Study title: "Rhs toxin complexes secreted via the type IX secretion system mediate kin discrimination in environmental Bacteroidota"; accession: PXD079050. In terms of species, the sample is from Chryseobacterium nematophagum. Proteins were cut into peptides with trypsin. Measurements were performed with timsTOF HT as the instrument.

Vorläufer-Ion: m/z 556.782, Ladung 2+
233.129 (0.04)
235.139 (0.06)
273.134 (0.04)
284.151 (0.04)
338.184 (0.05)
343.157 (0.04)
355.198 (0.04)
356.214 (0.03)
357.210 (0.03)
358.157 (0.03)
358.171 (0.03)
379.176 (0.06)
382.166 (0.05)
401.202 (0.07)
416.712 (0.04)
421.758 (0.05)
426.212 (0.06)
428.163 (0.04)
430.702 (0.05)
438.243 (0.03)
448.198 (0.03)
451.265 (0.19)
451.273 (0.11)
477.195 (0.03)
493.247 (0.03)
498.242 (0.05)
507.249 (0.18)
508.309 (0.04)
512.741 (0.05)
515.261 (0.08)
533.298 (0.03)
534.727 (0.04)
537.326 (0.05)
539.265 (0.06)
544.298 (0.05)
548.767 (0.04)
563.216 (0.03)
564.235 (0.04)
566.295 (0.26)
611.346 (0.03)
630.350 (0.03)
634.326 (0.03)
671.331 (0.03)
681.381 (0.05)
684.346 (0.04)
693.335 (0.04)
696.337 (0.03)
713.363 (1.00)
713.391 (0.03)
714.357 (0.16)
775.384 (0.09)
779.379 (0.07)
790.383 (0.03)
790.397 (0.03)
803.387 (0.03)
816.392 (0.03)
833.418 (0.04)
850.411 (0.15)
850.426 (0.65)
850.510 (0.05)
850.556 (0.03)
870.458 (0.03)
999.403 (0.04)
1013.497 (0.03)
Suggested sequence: VYHFDLYR
Chance of being right: 0.99
Share of listed intensity explained: 52%; Cleavages seen: 6 of 7; Precursor neutral mass: 1111.549 Da; Residues whose order the peaks leave open: Y7-R8
Ion assignments: 338.184 is y2, 416.712 is y6-H2O^2+, 448.198 is internal-YHF, 451.265 is y3, 498.242 is y7-H2O^2+, 507.249 is y7^2+, 566.295 is y4, 696.337 is y5-NH3, 713.363 is y5, 775.384 is b6, 850.426 is y6, 1013.497 is y7